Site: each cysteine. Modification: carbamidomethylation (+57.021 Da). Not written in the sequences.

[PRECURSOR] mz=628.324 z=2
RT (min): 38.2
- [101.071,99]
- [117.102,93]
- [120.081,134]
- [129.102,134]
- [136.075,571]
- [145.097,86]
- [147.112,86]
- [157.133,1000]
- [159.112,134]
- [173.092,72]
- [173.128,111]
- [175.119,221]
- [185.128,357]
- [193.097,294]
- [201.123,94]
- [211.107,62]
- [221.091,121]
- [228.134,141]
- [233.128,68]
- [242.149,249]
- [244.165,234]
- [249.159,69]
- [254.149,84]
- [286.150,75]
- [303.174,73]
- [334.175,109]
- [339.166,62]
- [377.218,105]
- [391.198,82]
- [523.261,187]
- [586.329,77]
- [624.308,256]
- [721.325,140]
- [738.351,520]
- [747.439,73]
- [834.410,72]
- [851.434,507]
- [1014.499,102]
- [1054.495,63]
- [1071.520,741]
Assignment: AIGYLNTGYQR (high, 99%)
Modifications: none; Share of listed intensity explained: 77%; Backbone bonds with an ion: 8 of 10; Protein's organism: Homo sapiens; Residues the ladder does not order: A1-I2, G8-Y9
Marked peaks:
- [101.071,99] <imm(Q)>
- [117.102,93] <none>
- [120.081,134] <none>
- [129.102,134] <none>
- [136.075,571] <imm(Y)>
- [145.097,86] <none>
- [147.112,86] <none>
- [157.133,1000] <a2>
- [159.112,134] <none>
- [173.092,72] <none>
- [173.128,111] <none>
- [175.119,221] <y1>
- [185.128,357] <b2>
- [193.097,294] <internal-GY-CO>
- [201.123,94] <none>
- [211.107,62] <none>
- [221.091,121] <internal-GY>
- [228.134,141] <internal-LN>
- [233.128,68] <none>
- [242.149,249] <b3>
- [244.165,234] <none>
- [249.159,69] <none>
- [254.149,84] <none>
- [286.150,75] <y2-NH3>
- [303.174,73] <y2>
- [334.175,109] <internal-IGY>
- [339.166,62] <none>
- [377.218,105] <none>
- [391.198,82] <internal-YLN>
- [523.261,187] <y4>
- [586.329,77] <none>
- [624.308,256] <y5>
- [721.325,140] <y6-NH3>
- [738.351,520] <y6>
- [747.439,73] <none>
- [834.410,72] <y7-NH3>
- [851.434,507] <y7>
- [1014.499,102] <y8>
- [1054.495,63] <y9-NH3>
- [1071.520,741] <y9>

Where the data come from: Species listed for the study: Mycobacterium tuberculosis and Homo sapiens. The sample: material: blood plasma; extract: FASP tryptic digest. Enzyme used for proteolysis: trypsin. MS2 spectra: HCD, acquired on Q Exactive.